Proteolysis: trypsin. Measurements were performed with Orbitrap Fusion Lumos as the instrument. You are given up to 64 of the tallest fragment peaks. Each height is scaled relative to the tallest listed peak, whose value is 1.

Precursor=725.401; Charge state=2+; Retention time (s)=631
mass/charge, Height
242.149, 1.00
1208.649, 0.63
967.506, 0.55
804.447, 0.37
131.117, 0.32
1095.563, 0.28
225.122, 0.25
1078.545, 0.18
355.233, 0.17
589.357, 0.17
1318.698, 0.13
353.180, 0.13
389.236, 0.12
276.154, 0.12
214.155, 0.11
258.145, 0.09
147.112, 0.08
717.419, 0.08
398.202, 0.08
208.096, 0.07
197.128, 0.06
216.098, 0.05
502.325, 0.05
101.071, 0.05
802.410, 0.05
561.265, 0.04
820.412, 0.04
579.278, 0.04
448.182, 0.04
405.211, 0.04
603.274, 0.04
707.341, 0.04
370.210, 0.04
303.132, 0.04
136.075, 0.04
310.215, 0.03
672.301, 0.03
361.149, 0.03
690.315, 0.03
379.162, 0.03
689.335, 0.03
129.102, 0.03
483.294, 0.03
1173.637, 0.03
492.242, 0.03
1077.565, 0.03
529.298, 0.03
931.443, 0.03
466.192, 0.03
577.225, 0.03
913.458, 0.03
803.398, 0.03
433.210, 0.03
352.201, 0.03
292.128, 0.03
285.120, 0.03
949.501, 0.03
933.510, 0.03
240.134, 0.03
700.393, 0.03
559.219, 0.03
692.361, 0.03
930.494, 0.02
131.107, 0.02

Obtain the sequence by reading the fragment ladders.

With m/z 725.401 and charge 2+, the precursor has a neutral mass of 1448.787 Da.

Reading the y ions from the C-terminus, with water plus a proton (19.018) as the start:
y1 147.112: +128.094 = K
y2 276.154: +129.042 = E
y3 389.236: +113.082 = L/I
y4 502.325: +113.089 = L/I
y5 589.357: +87.032 = S
y6 717.419: +128.062 = Q
y7 804.447: +87.028 = S
y8 967.506: +163.059 = Y
y9 1095.563: +128.057 = Q
y10 1208.649: +113.086 = L/I
Between the last y ion and the whole peptide (MH+): 241.15 = a gap consistent with L/I + Q

Stepping through the b ions from the N-terminus, beginning from a proton (1.007):
b2 242.149: +241.142 = a gap consistent with L/I + Q
b3 355.233: +113.084 = L/I
b4 483.294: +128.061 = Q

Reading, N- to C-terminus: <gap 241.142>LQYSQSLLEK (unresolved stretches are given as masses). L stands for leucine or isoleucine, which have the same mass.

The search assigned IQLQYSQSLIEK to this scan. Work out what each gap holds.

The gap of 241.142 is IQ, calculated 241.143.
The peptide's calculated mass is 1448.787 Da.

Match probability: 99%
Peak labels:
m/z 242.149: b2
m/z 1208.649: y10
m/z 967.506: y8
m/z 804.447: y7
m/z 1095.563: y9
m/z 225.122: b2-NH3
m/z 1078.545: y9-NH3
m/z 355.233: b3
m/z 589.357: y5
m/z 1318.698: y11-H2O
m/z 389.236: y3
m/z 276.154: y2
m/z 214.155: a2
m/z 258.145: y2-H2O
m/z 147.112: y1
m/z 717.419: y6
m/z 216.098: internal-SQ
m/z 502.325: y4
m/z 101.071: Imm-Q
m/z 405.211: internal-LQY
m/z 370.210: internal-QLQ
m/z 303.132: internal-SQS
m/z 136.075: Imm-Y
m/z 361.149: internal-QYS-H2O
m/z 379.162: internal-QYS
m/z 129.102: y1-H2O
m/z 483.294: b4
m/z 492.242: internal-LQYS
m/z 1077.565: y9-H2O
m/z 931.443: b8-NH3
m/z 466.192: internal-YSQS
m/z 292.128: internal-QY
m/z 285.120: internal-SQS-H2O
m/z 949.501: y8-H2O
m/z 700.393: y6-NH3